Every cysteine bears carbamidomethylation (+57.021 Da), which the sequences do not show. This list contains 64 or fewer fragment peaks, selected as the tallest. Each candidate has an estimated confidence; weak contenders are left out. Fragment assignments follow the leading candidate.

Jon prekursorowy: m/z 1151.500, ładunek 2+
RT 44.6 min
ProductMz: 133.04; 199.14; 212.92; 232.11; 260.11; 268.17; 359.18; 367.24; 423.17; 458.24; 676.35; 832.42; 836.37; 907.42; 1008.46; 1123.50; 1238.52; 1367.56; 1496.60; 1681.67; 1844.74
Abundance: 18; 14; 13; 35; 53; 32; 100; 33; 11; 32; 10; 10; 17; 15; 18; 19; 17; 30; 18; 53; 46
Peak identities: 133.04 = immonium C(cam) | 199.14 = b2+ | 232.11 = int. VC-CO | 260.11 = int. VC | 359.18 = b3+ | 423.17 = int. CVY | 458.24 = b4+ | 676.35 = y6+ | 836.37 = y7+ | 907.42 = y8+ | 1008.46 = y9+ | 1123.50 = y10+ | 1238.52 = y11+ | 1367.56 = y12+ | 1496.60 = y13+ | 1681.67 = y15+ | 1844.74 = y16+
Candidate sequences:
1. VVCVYGQEEDDTACTADELK, probability 99%
Elemental formula: C94H148N24O39S2 | Calculated monoisotopic mass: 2300.9777 Da | Bond coverage: 12 of 19 | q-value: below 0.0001 | Protein match: Conserved domain protein (BruAb2_0638, Q577Y5) | Residues: 411-430 | Order not fixed by the main ion series: G6-Q7, T15-K20

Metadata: The sample analysed here came from Brucella abortus. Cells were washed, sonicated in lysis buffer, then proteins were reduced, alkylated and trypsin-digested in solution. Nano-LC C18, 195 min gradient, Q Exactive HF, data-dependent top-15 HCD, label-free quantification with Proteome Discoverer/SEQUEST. Proteins were cut into peptides with trypsin.